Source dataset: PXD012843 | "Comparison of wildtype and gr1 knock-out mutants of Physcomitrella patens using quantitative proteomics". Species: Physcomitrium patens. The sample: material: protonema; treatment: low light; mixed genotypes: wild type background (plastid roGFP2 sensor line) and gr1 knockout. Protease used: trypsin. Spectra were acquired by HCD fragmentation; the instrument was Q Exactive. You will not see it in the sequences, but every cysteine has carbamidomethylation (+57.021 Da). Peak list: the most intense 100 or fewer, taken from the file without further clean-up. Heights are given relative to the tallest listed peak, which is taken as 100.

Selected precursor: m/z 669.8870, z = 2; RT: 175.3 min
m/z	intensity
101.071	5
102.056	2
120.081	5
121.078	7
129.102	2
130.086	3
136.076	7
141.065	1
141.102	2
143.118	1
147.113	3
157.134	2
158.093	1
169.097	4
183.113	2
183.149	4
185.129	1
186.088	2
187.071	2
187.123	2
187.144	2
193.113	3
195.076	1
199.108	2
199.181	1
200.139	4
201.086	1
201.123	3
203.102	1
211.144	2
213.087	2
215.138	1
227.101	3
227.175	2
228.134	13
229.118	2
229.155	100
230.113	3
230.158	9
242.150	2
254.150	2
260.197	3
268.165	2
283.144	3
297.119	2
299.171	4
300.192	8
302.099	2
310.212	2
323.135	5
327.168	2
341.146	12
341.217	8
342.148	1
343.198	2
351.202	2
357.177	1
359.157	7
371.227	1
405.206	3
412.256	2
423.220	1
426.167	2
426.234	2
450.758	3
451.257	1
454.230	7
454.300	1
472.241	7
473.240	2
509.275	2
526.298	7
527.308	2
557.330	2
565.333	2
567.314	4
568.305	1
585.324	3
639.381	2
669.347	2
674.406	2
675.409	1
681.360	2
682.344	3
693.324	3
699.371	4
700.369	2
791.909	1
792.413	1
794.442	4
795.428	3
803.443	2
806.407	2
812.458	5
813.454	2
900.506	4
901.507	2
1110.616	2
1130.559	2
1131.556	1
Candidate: ETQLINIINAPL (0.99)
Mods: none; Bond coverage: 7 of 11; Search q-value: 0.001; From protein: Uncharacterized protein (LOC112291799, A0A2K1JIX3); Residues: 48-59; Specificity: one end was not made by the enzyme
Peak labels: imm Q 101.071; a1 102.056; int(AP-CO) 141.102; int(NA-CO) 158.093; int(AP) 169.097; int(NA) 186.088; int(LI-CO) 199.181; int(IN-CO) 200.139; a2 203.102; y2-H2O 211.144; b2-H2O 213.087; int(LI) 227.175; int(IN) 228.134; y2 229.155; int(TQ) 230.113; y2 isotope 230.158; int(QL) 242.150; int(INA) 299.171; y3 300.192; b3-H2O 341.146; int(LIN) 341.217; b3-H2O isotope 342.148; int(TQL) 343.198; b3 359.157; int(IINA) 412.256; b4-H2O 454.230; int(LINI) 454.300; b4 472.241; b4 isotope 473.240; a5 557.330; b5-H2O 567.314; b5 585.324; b6-H2O 681.360; b6-NH3 682.344; b6 699.371; b6 isotope 700.369; b7-H2O 794.442; b7-NH3 795.428; b7 812.458; b7 isotope 813.454; b10 1110.616